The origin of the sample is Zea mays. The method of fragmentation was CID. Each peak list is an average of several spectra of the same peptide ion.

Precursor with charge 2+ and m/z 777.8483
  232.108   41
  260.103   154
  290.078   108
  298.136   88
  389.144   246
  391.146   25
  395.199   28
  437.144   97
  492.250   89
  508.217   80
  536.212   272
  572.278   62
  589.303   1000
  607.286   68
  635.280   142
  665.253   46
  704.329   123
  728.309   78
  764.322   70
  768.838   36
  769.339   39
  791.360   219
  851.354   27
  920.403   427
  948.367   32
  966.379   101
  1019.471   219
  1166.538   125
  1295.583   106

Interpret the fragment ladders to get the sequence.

Converting the precursor at m/z 777.8483 (2+) to neutral mass gives 1553.682 Da.

In the y series, reading runs from the C-terminus and begins at water plus a proton (19.018):
y(n) 395.199: +376.181 = an unassigned stretch
y(n) 492.250: +97.051 = P
y(n) 589.303: +97.053 = P
y(n) 704.329: +115.026 = D
y(n) 791.360: +87.031 = S
y(n) 920.403: +129.043 = E
y(n) 1019.471: +99.068 = V
y(n) 1166.538: +147.067 = F
y(n) 1295.583: +129.045 = E
From the end of the y ladder to the whole peptide (MH+): 259.11 = tentatively C + R, or M + Q, order unknown

b series (read from the N-terminus; start 1.007, a proton):
b2 260.103: +259.096 = tentatively C + R, or M + Q, order unknown
b3 389.144: +129.041 = E
b4 536.212: +147.068 = F
b5 635.280: +99.068 = V
b6 764.322: +129.042 = E
b7 851.354: +87.032 = S
b8 966.379: +115.025 = D

That gives {259.096}EFVESDPP{376.181}; these steps do not settle the rest.

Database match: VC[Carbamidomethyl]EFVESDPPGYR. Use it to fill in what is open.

259.096 = VC[Carbamidomethyl] (calculated 259.099)
376.181 = GYR (calculated 376.186)
The whole peptide comes to 1553.682 Da, against 1553.682 measured.

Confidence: secure, 99%
Ion assignments:
| m/z | ion |
|---|---|
| 232.108 | a2 |
| 260.103 | b2 |
| 290.078 | int. C[Carbamidomethyl]E |
| 389.144 | b3 |
| 395.199 | y3 |
| 437.144 | int. C[Carbamidomethyl]EF |
| 492.250 | y4 |
| 508.217 | a4 |
| 536.212 | b4 |
| 572.278 | y5-NH3 |
| 589.303 | y5 |
| 607.286 | a5 |
| 635.280 | b5 |
| 704.329 | y6 |
| 728.309 | y12(2+) |
| 764.322 | b6 |
| 768.838 | parent-H2O(2+) |
| 769.339 | parent-H2O(2+) M+1 |
| 791.360 | y7 |
| 851.354 | b7 |
| 920.403 | y8 |
| 948.367 | b8-H2O |
| 966.379 | b8 |
| 1019.471 | y9 |
| 1166.538 | y10 |
| 1295.583 | y11 |